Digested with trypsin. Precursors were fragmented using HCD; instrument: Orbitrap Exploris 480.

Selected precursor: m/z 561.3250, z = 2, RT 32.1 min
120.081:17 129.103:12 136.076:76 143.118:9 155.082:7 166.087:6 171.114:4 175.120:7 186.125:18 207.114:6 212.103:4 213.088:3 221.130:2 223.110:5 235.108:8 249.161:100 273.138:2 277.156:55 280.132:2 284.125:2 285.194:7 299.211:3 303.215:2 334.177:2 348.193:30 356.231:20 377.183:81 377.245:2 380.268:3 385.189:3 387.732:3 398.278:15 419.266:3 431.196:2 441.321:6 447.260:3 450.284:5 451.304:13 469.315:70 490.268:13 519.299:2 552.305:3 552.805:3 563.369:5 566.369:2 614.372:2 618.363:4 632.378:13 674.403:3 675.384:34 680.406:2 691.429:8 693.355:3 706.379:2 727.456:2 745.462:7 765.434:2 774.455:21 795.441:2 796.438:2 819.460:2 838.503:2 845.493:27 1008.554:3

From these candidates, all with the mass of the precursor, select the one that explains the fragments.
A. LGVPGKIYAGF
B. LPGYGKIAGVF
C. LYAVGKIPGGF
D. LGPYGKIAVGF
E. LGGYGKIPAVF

Selected: C, LYAVGKIPGGF. Matching the b and y ions to the spectrum gives 4 for A, 2 for B, 16 for C, 4 for D and 3 for E.

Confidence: high
Fragment matches: 166.087 [y1], 223.110 [y2], 280.132 [y3], 377.183 [y4], 490.268 [y5], 618.363 [y6], 675.384 [y7], 774.455 [y8], 387.732 [y8^2], 845.493 [y9], 1008.554 [y10], 277.156 [b2], 348.193 [b3], 447.260 [b4], 632.378 [b6], 745.462 [b7], 614.372 [b6-H2O], 727.456 [b7-H2O], 249.161 [a2], 419.266 [a4], 552.805 [precursor-NH3^2], 143.118 [int(AV-CO)], 155.082 [int(PG)], 171.114 [int(AV)], 186.125 [int(GK)], 207.114 [int(YA-CO)], 212.103 [int(PGG)], 235.108 [int(YA)], 285.194 [int(VGK)], 299.211 [int(GKI)], 334.177 [int(YAV)], 356.231 [int(AVGK)], 398.278 [int(VGKI)], 120.081 [imm. F], 136.076 [imm. Y]